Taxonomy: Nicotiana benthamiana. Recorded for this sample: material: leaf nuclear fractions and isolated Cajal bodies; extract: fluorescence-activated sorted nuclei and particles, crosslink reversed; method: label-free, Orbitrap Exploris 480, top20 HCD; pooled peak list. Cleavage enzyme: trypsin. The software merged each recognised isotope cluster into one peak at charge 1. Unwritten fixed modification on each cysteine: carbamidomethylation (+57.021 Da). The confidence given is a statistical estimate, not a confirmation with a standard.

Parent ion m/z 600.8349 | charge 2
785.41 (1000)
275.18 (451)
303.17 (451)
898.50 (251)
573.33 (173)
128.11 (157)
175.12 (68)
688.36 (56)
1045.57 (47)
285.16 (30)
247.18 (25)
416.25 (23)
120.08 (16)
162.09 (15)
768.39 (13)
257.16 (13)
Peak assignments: 175.12 (y1 +R) | 573.33 (y5) | 688.36 (y6 +D) | 785.41 (y7 +P) | 898.50 (y8 +L) | 1045.57 (y9 +F) | 303.17 (b2 +[Acetyl]-IF) | 416.25 (b3 +L) | 768.39 (y7-NH3) | 285.16 (b2-H2O) | 128.11 (a1) | 275.18 (a2) | 120.08 (Imm-F)
Top hit: [Acetyl]-IFLPDGLLDR, probability 85%
Modifications: acetylation on the N-terminus | Calculated mass: 1199.6550 Da | Order not shown by the fragments: G6-D9